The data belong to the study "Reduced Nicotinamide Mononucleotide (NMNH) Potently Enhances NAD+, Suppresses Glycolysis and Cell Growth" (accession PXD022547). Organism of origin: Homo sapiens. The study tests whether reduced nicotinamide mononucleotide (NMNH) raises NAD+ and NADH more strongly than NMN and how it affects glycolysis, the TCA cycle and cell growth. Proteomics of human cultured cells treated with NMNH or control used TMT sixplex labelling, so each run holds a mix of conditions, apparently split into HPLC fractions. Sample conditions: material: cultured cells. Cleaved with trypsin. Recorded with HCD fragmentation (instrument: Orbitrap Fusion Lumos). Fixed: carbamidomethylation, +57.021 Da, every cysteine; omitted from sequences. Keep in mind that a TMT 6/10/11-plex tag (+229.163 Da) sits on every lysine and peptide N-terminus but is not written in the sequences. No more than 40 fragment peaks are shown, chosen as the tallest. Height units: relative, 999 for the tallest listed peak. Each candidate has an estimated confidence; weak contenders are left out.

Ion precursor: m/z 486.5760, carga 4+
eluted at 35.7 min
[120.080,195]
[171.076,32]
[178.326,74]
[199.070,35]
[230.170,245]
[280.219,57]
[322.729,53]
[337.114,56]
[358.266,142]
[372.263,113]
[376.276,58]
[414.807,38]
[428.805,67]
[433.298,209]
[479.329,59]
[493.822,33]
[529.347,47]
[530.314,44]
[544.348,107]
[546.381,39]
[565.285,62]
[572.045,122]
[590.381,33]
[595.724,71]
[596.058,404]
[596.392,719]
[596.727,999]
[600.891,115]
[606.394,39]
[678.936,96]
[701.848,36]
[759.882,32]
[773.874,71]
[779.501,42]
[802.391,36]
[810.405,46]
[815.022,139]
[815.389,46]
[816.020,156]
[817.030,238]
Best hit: KGVITVKD(-h2o)GK, probability 90%
Modifications: dehydration on D8
Chemical formula: C78[13C]16H163N17[15N]4O21
Precursor mass error: -0.1 ppm
Explained intensity: 26%
Bonds covered: 8 of 9
Annotated peaks:
- cleaved tag, 230.170
- b2(2+), 322.729
- y1-18, 358.266
- b3(2+), 372.263
- y1, 376.276
- b4(2+), 428.805
- y2, 433.298
- b5(2+), 479.329
- y5(2+), 493.822
- y3, 530.314
- y6(2+), 544.348
- y7(2+), 600.891
- y9(2+), 678.936